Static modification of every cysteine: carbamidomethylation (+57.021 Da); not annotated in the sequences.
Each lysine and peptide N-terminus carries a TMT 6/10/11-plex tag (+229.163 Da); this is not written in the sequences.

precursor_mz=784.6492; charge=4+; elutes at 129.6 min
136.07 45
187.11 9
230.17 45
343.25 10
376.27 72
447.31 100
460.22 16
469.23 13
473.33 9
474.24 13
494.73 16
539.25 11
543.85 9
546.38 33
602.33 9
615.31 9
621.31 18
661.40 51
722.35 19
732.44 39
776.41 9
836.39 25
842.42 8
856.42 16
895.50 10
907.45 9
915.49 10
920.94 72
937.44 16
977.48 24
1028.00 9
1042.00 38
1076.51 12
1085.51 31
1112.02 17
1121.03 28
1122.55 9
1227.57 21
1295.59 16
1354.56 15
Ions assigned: y2 = 447.31 | b12^2+ = 920.94 | y1 = 376.27 | y4 = 661.40 | immonium Y = 136.07 | intact tag = 230.17 | y5 = 732.44 | b14^2+ = 1042.00 | y3 = 546.38 | b15^2+ = 1085.51 | b16^2+ = 1121.03 | b5 = 836.39 | b13^2+ = 977.48 | b4 = 722.35 | b3 = 621.31 | b16-H2O^2+ = 1112.02 | b6 = 937.44 | b19^2+ = 1295.59 | b11^2+ = 856.42 | b10 = 1354.56 | b2 = 474.24 | b15-H2O^2+ = 1076.51 | y6 = 895.50 | internal-DKE = 602.33
Suggested sequence: DEFTNTCAADKEIESAYADVAK
Certainty: confident
Modified residues: only the fixed ones
Formula: C127[13C]12H218N29[15N]3O47S
Monoisotopic mass: 3134.5686 Da
Share of listed intensity explained: 81%
Cleavages seen: 17 of 21
Protein's organism: Felis catus
Measured neutral mass: 3134.568 Da
Order not shown by the fragments: D1-E2, C7-D10

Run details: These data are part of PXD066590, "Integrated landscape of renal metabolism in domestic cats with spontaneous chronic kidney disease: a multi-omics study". The sample is from Felis catus. Proteins were subjected to digestion with trypsin. Acquisition instrument: Orbitrap Fusion Lumos.